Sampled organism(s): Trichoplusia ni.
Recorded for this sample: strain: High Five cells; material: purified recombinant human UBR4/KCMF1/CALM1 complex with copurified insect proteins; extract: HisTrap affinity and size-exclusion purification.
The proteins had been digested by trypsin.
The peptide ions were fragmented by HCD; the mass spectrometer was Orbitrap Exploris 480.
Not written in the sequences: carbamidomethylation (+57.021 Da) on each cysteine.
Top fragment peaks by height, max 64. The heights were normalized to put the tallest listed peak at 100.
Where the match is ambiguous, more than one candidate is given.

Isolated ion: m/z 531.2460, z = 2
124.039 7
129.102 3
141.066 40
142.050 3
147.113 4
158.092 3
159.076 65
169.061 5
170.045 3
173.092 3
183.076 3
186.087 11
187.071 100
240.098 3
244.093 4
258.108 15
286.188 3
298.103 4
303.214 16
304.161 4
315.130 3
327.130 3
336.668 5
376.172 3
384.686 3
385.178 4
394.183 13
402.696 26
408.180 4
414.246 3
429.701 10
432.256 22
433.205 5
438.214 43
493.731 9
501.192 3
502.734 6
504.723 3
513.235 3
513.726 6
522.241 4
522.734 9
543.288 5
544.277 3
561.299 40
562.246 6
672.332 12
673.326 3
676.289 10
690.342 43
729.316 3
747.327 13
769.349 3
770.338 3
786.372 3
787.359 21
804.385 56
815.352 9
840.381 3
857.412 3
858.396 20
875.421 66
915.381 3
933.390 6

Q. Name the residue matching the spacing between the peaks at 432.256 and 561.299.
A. The separation is 129.043, consistent with glutamate (E) at residue mass 129.043.

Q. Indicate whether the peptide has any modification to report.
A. Modifications to report: none.

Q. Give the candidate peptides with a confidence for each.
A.
- GEANEEERK (confidence 99%)

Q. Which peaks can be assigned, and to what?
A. 187.07 -> b2, 875.42 -> y7, 159.08 -> a2, 804.39 -> y6, 438.21 -> y7(2+), 690.34 -> y5, 561.30 -> y4, 402.70 -> y6(2+), 432.26 -> y3, 787.36 -> y6-NH3, 858.40 -> y7-NH3, 303.21 -> y2, 258.11 -> b3, 394.18 -> y6-NH3(2+), 672.33 -> y5-H2O, 186.09 -> int. AN, 429.70 -> y7-NH3(2+), 522.73 -> prec-NH3(2+), 493.73 -> y8-H2O(2+), 502.73 -> y8(2+), 336.67 -> y5-H2O(2+), 169.06 -> b2-H2O, 543.29 -> y4-H2O, 147.11 -> y1, 244.09 -> int. NE, 522.24 -> prec-H2O(2+), 315.13 -> int. EAN, 414.25 -> y3-H2O, 286.19 -> y2-NH3, 129.10 -> y1-H2O, 915.38 -> b8, 158.09 -> int. AN-CO, 786.37 -> y6-H2O, 240.10 -> b3-H2O, 857.41 -> y7-H2O, 501.19 -> b5, 544.28 -> y4-NH3

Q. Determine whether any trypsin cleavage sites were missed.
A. 1, C-terminal to R8.